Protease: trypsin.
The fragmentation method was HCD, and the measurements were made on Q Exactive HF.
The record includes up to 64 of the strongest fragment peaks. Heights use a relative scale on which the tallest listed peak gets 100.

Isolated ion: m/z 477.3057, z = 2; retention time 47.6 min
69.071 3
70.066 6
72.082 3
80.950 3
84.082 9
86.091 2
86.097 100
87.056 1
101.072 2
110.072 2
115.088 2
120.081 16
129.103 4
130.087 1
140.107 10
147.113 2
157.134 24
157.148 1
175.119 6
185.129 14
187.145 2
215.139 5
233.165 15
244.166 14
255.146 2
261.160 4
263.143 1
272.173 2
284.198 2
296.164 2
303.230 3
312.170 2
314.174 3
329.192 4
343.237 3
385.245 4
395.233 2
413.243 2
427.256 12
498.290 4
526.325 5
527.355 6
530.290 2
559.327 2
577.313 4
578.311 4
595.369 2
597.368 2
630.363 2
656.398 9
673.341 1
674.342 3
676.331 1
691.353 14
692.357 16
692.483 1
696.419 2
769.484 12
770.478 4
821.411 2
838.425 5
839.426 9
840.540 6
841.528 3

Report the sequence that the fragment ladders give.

Precursor m/z 477.3057, charge 2+, neutral mass 952.597 Da.

y ions in order from the C-terminus, measured from water plus a proton (19.018):
y1 147.113: +128.095 = K
y2 244.166: +97.053 = P
y3 343.237: +99.071 = V
y(n) 527.355: +184.118 = possibly A + L/I (order not shown)
y(n) 656.398: +129.043 = E
y(n) 769.484: +113.086 = L/I
From the final y ion to the full peptide (MH+): 184.12 = possibly A + L/I (order not shown)

Stepping through the b ions from the N-terminus, beginning from a proton (1.007):
b2 185.129: +184.122 = possibly A + L/I (order not shown)
b4 427.256: +242.127 = possibly E + L/I, or K + N (order not shown)

Reading, N- to C-terminus: [gap 184.122]LE[gap 184.118]VPK (unresolved stretches are given as masses). I and L are not distinguished.

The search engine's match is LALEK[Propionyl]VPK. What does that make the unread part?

184.122 = LA (calculated 184.121)
184.118 = K[Propionyl] (calculated 184.121)
Calculated mass 952.596 Da; observed 952.597 Da.

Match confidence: strong, 90%
Annotated peaks: 70.066 Imm-P | 72.082 Imm-V | 84.082 Imm-K-NH3 | 86.097 Imm-L/I | 129.103 y1-H2O | 130.087 y1-NH3 | 147.113 y1 | 157.134 a2 | 185.129 b2 | 244.166 y2 | 284.198 internal K[Propionyl]V | 314.174 internal EK[Propionyl] | 343.237 y3 | 385.245 y6^2 | 395.233 internal EK[Propionyl]V-H2O | 413.243 internal EK[Propionyl]V | 427.256 b4 | 498.290 internal ALEK[Propionyl] | 526.325 internal LEK[Propionyl]V | 527.355 y4 | 656.398 y5 | 769.484 y6